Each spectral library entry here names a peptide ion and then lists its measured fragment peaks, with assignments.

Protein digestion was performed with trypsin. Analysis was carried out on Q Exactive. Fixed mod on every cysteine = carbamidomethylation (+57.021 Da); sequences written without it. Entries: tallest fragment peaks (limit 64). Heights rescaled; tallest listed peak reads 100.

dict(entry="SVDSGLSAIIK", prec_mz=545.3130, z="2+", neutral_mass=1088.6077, mz=np.array([84.05,84.08,86.10,87.06,114.09,120.08,129.10,130.09,136.08,143.12,147.11,159.11,175.11,175.12,185.09,187.11,187.14,199.07,201.12,203.10,227.14,235.14,258.15,260.20,272.17,302.13,315.18,329.18,345.18,373.17,373.28,382.13,385.26,388.16,398.20,400.15,416.22,444.32,495.22,498.34,504.24,509.28,513.23,529.30,531.24,531.35,577.31,603.31,612.38,613.39,616.33,626.32,644.33,644.43,701.46,707.33,725.38,772.41,773.42,788.49,826.43,885.51,886.50,903.52]), I=np.array([3,7,50,7,6,8,9,9,13,3,8,100,6,12,6,18,3,3,4,5,2,5,4,7,9,4,4,3,4,3,6,3,5,4,4,4,5,4,3,3,3,3,11,3,14,9,4,3,6,11,3,5,6,3,11,3,3,6,23,13,11,7,21,44]), ion=["","imm(K-NH3)","imm(L/I)","","","","y1-H2O","y1-NH3","","","y1","a2","","","","b2","","","LS internal","","","","SGL internal","y2","","b3","","GLSA internal","SGLS internal","DSGL internal","y3","","","","","","","y4","","","","","","","","y5","","","","","","","","y6","y7","","","","","y8","","y9-H2O","","y9"])
Probability correct: 0.99